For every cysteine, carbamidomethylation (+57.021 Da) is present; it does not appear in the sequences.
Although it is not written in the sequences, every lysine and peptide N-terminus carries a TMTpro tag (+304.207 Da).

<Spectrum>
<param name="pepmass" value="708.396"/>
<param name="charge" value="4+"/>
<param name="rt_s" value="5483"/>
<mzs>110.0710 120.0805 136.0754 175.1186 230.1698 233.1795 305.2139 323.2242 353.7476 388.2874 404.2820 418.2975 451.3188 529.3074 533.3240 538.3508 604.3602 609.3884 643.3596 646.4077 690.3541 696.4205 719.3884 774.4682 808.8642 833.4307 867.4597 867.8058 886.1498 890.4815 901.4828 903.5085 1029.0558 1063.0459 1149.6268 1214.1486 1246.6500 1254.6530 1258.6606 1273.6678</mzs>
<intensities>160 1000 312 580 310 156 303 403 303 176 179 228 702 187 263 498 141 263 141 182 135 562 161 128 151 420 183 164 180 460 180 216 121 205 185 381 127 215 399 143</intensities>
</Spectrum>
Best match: VELQELNDRFANYIDKVR
Chance of being right: 0.99
Lower-ranked matches: none
Mods: only the fixed ones
Formula: C114[13C]14H206N30[15N]4O37
Monoisotopic mass: 2829.5634 Da
Explained intensity: 45%
Bonds covered: 9 of 17
Protein: Vimentin (VIM, P08670)
Stretches of unproven order: L6-D8, R9-N12, Y13-D15, K16-V17
Identified fragments:
immonium F	120.0805
immonium Y	136.0754
y1	175.1186
intact tag	305.2139
y3(2+)	353.7476
b1	404.2820
y10(3+)	529.3074
b2	533.3240
y13(3+)	643.3596
b3	646.4077
b4	774.4682
b12(2+)	867.4597
b17(3+)	886.1498
b5	903.5085
y14(2+)	1029.0558
b15(2+)	1063.0459
y16(2+)	1149.6268
y17(2+)	1214.1486

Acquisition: Species: Homo sapiens. The digestion used trypsin. For these measurements the instrument was Orbitrap Exploris 480 and fragmentation was done by HCD.